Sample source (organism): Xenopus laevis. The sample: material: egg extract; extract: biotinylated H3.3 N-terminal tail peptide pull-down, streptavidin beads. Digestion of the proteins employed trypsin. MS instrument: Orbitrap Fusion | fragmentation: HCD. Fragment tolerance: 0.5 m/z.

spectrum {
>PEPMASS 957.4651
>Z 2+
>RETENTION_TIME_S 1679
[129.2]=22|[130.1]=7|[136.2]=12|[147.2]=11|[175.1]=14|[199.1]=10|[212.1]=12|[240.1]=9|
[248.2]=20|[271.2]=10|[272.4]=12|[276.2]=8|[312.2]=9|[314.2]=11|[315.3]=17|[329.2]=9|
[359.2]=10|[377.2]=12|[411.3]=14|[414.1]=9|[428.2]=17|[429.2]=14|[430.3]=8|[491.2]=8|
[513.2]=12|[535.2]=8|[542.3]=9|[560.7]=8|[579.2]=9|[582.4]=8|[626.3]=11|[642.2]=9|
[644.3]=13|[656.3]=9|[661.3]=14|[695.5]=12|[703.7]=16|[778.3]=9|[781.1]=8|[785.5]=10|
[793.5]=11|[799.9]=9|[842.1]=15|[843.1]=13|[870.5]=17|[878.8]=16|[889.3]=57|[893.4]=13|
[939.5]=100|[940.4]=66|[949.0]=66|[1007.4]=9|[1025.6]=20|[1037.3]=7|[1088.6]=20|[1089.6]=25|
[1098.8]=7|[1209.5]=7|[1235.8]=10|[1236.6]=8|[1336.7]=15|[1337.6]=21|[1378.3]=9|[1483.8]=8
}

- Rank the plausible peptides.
  ASASNFTFKAPATNEETK (firm, 99%)

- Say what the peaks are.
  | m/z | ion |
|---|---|
| 147.2 | y(1) |
| 248.2 | y(2) |
| 377.2 | y(3) |
| 889.3 | y(8) |
| 1088.6 | y(10) |
| 1235.8 | y(11) |
| 1336.7 | y(12) |
| 1483.8 | y(13) |
| 1025.6 | b(10) |
| 129.2 | y(1)-18 |
| 359.2 | y(3)-18 |
| 212.1 | b(3)-18 |
| 414.1 | b(5)-17 |
| 661.3 | b(7)-18 |
| 1236.6 | y(11)+i |